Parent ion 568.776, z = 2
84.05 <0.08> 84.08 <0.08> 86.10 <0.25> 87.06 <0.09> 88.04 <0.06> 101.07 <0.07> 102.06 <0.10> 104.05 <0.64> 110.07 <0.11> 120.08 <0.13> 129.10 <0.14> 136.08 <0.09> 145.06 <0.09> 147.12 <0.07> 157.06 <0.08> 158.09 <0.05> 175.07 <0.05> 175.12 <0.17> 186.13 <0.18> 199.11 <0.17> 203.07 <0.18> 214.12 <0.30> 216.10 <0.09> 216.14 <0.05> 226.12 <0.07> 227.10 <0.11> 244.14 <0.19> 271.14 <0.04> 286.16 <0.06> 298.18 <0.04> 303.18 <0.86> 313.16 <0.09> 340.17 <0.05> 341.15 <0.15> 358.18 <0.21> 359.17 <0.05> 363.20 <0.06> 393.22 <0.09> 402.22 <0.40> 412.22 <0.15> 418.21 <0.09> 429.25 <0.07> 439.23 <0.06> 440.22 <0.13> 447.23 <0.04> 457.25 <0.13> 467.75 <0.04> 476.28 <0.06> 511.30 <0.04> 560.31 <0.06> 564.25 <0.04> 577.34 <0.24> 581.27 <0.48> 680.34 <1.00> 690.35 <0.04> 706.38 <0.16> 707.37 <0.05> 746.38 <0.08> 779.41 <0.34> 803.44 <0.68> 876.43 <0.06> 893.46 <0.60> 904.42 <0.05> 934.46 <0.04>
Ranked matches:
1. SDMPETITSR (99%)
Theoretical neutral mass: 1135.5179 Da
Intensity explained: 34%
Cleavages seen: 7 of 9
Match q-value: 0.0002
Protein's organism: Homo sapiens
Cleavage: one end was not made by the enzyme
Residues the ladder does not order: S1-D2, T8-S9
Fragment assignments: {"175.12": "y1", "363.20": "y3", "476.28": "y4", "577.34": "y5", "706.38": "y6", "803.44": "y7", "402.22": "y7++", "934.46": "y8", "467.75": "y8++", "203.07": "b2", "158.09": "y1-NH3", "244.14": "y2-H2O", "560.31": "y5-NH3", "393.22": "y7-H2O++", "175.07": "a2", "84.05": "imm. E-H2O", "86.10": "imm. L/I", "88.04": "imm. D", "102.06": "imm. E", "104.05": "imm. M"}

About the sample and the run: Organism: Homo sapiens. Recorded for this sample: strain: HK-2; material: cells. Cleaved with trypsin. Fragmentation was carried out by HCD, with Q Exactive as the instrument.